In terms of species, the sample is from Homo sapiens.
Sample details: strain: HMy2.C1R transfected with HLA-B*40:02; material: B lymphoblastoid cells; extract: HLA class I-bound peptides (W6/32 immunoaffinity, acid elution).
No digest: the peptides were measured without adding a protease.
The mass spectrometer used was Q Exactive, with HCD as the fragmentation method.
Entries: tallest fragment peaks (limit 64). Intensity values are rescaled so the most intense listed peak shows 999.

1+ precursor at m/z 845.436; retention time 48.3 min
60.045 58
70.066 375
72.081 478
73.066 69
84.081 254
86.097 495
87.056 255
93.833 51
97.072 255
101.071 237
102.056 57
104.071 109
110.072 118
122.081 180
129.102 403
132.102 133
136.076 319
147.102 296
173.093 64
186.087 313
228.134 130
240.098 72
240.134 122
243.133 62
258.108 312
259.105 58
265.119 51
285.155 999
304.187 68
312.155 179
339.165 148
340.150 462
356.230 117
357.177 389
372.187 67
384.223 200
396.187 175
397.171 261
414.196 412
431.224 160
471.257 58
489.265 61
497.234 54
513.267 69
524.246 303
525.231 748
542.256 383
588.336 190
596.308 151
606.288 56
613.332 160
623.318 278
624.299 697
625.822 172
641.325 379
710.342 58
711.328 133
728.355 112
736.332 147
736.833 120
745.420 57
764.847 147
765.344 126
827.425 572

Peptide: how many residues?
8 amino acid residues.

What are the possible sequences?
QEVGQVSV, probability 99%

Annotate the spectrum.
304.187: y3
489.265: y5
588.336: y6
258.108: b2
357.177: b3
414.196: b4
542.256: b5
641.325: b6
728.355: b7
471.257: y5-H2O
396.187: b4-H2O
397.171: b4-NH3
524.246: b5-H2O
525.231: b5-NH3
623.318: b6-H2O
624.299: b6-NH3
710.342: b7-H2O
711.328: b7-NH3
101.071: a1
613.332: a6
827.425: parent-H2O
186.087: int GQ
228.134: int QV
285.155: int VGQ
372.187: int GQVS
384.223: int VGQV
60.045: Imm-S
72.081: Imm-V
102.056: Imm-E

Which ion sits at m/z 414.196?
You are looking at b4 at m/z 414.196, which corresponds to the first 4 residues (QEVG), charge 1+.